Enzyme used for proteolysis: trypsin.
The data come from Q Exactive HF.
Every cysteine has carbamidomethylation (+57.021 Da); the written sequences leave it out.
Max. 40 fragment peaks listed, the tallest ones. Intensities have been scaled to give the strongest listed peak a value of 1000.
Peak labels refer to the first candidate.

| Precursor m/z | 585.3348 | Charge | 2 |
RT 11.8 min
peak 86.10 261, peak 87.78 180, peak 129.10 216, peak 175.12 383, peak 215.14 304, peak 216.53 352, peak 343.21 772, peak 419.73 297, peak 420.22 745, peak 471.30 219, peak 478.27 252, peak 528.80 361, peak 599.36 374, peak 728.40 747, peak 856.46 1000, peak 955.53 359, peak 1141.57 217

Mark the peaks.
| m/z | ion |
|---|---|
| 175.12 | y1 |
| 343.21 | y3 |
| 471.30 | y4 |
| 599.36 | y5 |
| 728.40 | y6 |
| 856.46 | y7 |
| 955.53 | y8 |
| 478.27 | y8^2 |
| 528.80 | y9^2 |
| 215.14 | b2 |
| 419.73 | y7-H2O^2 |
| 420.22 | y7-NH3^2 |
| 86.10 | immonium L/I |

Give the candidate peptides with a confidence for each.
1) LTVQEQKPAR (0.99)

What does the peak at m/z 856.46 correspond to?
The ion observed at m/z 856.46 is y7. It represents the last 7 residues (QEQKPAR), charge 1+.